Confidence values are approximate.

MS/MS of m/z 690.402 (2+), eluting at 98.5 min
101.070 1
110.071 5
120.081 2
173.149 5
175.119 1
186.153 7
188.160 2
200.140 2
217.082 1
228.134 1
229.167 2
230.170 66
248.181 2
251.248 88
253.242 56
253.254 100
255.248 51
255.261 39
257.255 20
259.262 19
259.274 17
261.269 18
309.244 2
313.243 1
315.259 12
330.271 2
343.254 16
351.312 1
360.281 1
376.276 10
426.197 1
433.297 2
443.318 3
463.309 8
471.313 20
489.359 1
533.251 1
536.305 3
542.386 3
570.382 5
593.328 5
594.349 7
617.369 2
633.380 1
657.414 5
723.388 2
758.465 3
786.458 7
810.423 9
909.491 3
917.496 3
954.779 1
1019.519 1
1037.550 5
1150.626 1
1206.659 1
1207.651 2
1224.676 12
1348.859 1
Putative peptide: K(tmt)EAVEMSK(tmt)
Conf.: outside chance
Other possibilities: (tmt)-KEAVEMSK(tmt) [outside chance]
Same sequence; the site is what is uncertain.
Matched peaks under the best match:
230.170,whole tag
330.271,a1
376.276,y1
463.309,y2
594.349,y3
657.414,b4
723.388,y4
758.465,a5
786.458,b5
917.496,b6

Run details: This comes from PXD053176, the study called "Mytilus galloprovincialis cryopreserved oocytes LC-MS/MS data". The sample analysed here came from Mytilus galloprovincialis. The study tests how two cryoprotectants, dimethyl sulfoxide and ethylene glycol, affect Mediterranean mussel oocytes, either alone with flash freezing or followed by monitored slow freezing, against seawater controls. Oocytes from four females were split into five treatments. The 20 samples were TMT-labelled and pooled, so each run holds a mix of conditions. Recorded for this sample: material: oocytes; multiplexed conditions: seawater control, DMSO 1.5 M, ethylene glycol 1.5 M, each cryoprotectant with flash freezing or monitored slow freezing; fraction: 5. The peptides result from digestion with trypsin. Note that the instrument was LTQ Orbitrap Elite.